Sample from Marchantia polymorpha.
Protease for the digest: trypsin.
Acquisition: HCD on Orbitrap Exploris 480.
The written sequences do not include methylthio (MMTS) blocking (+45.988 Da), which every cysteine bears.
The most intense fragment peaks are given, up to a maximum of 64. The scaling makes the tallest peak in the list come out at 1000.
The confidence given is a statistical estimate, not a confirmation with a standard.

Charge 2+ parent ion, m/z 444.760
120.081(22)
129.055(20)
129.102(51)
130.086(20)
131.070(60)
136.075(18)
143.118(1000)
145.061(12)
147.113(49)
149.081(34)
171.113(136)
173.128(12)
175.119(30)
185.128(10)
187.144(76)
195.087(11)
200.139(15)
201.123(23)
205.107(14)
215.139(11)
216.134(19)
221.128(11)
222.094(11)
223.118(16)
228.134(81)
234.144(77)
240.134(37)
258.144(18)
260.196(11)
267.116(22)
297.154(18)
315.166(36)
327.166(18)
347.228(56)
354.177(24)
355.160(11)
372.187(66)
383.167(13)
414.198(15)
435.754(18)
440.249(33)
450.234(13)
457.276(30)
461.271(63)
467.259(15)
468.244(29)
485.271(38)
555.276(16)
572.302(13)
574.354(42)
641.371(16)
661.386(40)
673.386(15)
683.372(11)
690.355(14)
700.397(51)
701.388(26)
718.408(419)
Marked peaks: 147.113 y1 +K | 234.144 y2 +S | 347.228 y3 +L | 461.271 y4 +N | 574.354 y5 +L | 661.386 y6 +S | 718.408 y7 +G | 171.113 b2 +GI | 228.134 b3 +G | 315.166 b4 +S | 129.102 y1-H2O | 130.086 y1-NH3 | 216.134 y2-H2O | 700.397 y7-H2O | 701.388 y7-NH3 | 297.154 b4-H2O | 143.118 a2 | 200.139 a3 | 435.754 parent-H2O 2+ | 145.061 int GS | 173.128 int SL-CO | 201.123 int SL | 240.134 int IGS-H2O | 258.144 int IGS | 372.187 int GSLN
Peptide call: GIGSLNLSK (0.99)
Chemical formula: C38H69N11O13; Calculated monoisotopic mass: 887.5076 Da; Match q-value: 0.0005; Residues whose order the peaks leave open: G1-I2